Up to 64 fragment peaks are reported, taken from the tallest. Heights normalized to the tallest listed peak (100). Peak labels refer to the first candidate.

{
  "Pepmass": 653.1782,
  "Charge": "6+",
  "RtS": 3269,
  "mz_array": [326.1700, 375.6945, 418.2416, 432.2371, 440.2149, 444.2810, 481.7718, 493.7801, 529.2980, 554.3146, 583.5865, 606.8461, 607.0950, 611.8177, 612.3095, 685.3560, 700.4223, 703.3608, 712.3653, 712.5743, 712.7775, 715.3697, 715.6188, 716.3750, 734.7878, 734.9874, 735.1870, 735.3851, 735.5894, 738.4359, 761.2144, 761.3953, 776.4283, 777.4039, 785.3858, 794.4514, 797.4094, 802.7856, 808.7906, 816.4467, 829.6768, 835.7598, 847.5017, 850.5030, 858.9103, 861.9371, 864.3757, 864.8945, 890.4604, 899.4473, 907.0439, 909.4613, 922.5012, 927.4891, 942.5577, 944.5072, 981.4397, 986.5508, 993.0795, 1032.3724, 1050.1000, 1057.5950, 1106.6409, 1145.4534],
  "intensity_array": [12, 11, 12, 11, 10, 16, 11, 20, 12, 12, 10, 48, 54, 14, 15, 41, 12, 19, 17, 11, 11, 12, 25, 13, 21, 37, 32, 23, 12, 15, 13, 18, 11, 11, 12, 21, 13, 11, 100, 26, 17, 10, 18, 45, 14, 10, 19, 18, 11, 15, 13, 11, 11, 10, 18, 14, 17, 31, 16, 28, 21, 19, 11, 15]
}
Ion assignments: y6 703.3608, y7 816.4467, y8 944.5072, y22³⁺ 835.7598, y6-H2O 685.3560, y8-NH3 927.4891, y14-NH3²⁺ 797.4094, b14-NH3²⁺ 761.3953
Suggested sequence: LMLLEKDVNPGAKEETPGQRPVVTETHQLAELNEK
Confidence: low
Precursor neutral mass: 3913.026 Da

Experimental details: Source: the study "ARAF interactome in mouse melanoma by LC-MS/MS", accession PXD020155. The sample was taken from Mus musculus. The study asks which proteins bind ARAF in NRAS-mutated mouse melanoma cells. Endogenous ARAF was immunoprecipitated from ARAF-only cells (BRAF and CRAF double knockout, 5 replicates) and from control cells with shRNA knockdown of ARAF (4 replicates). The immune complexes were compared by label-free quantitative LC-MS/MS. The enzyme used for digestion was trypsin. The instrument in this experiment was Q Exactive HF-X; ions were fragmented by HCD.